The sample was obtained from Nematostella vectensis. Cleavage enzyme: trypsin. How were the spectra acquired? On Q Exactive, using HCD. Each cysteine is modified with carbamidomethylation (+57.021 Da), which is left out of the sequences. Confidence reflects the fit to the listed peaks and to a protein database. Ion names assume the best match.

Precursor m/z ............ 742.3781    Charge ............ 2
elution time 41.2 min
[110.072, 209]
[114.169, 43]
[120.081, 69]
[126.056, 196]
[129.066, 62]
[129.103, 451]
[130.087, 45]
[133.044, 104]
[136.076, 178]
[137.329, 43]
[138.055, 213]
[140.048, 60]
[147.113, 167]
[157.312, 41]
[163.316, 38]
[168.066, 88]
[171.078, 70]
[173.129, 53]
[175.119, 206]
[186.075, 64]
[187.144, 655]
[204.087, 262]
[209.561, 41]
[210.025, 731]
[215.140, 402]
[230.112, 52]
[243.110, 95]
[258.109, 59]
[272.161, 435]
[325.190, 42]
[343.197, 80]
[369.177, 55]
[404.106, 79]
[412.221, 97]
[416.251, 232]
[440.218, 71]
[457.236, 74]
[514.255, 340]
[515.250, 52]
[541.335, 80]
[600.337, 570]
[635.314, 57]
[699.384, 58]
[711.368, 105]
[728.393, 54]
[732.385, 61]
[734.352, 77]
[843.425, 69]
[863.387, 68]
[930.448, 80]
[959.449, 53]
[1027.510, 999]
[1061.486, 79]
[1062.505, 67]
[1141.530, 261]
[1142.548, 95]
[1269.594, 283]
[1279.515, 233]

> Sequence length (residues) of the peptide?
15 amino acid residues.

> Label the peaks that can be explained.
- int. GA, 129.066
- y1-H2O, 129.103
- y1-NH3, 130.087
- y1, 147.113
- a2, 187.144
- b2, 215.140
- int. GAN, 243.110
- b3, 272.161
- b4-H2O, 325.190
- b4, 343.197
- y4, 416.251
- b5-NH3, 440.218
- b5, 457.236
- y10(2+), 514.255
- y6, 600.337
- y13(2+), 635.314
- y7-NH3, 711.368
- y7, 728.393
- y8, 843.425
- y9, 930.448
- y10, 1027.510
- y11, 1141.530
- y13, 1269.594

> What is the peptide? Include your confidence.
TLGANPSDQPSPTAK [high, 99%]

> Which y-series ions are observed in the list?
y1, y4, y6, y7, y8, y9, y10, y11 and y13.

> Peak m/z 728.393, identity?
The ion y7 accounts for m/z 728.393: the last 7 residues (QPSPTAK), charge 1+.

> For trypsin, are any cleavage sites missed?
No site was missed.

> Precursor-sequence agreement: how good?
Referenced to the computed m/z of 742.3730, the error is +6.9 ppm.